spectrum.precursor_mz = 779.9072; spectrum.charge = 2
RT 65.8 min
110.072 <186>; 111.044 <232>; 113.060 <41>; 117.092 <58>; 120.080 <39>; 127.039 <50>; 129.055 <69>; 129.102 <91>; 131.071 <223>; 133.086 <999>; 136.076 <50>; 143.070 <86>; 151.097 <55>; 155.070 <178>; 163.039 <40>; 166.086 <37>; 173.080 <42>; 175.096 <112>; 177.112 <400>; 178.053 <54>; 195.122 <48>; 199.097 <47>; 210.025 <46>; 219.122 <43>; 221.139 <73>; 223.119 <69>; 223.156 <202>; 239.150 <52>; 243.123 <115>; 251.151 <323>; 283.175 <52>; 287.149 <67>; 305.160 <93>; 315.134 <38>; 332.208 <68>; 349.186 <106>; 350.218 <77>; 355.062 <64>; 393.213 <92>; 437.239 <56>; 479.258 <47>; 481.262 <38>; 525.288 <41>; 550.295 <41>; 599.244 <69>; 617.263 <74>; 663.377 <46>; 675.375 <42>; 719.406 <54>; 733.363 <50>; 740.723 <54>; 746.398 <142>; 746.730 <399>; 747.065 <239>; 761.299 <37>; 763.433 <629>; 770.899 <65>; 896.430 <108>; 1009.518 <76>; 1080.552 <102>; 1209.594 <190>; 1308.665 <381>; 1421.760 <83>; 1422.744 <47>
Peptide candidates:
#1 HLVEALYLVC[Carbamidomethyl]GER, firm, 99%
Modifications: carbamidomethylation on C10
Formula: C69H111N19O20S
Theoretical neutral mass: 1557.7973 Da
Explained intensity: 27%
Bond coverage: 7 of 12
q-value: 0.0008
Neutral mass: 1557.800 Da
Matched peaks:
- imm H, 110.072
- imm Y, 136.076
- a2, 223.156
- b2, 251.151
- b3-H2O, 332.208
- b3, 350.218
- b4, 479.258
- b5, 550.295
- b6, 663.377
- y6, 733.363
- p-H2O(2+), 770.899
- y7, 896.430
- y8, 1009.518
- y9, 1080.552
- y10, 1209.594
- y11, 1308.665
- y12, 1421.760

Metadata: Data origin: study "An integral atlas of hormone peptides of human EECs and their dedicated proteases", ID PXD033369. The sample was sourced from Homo sapiens. The sample: genotype: CPE knockout. The analysis was done without digesting the sample with a protease. The peptides were measured on Orbitrap Exploris 480.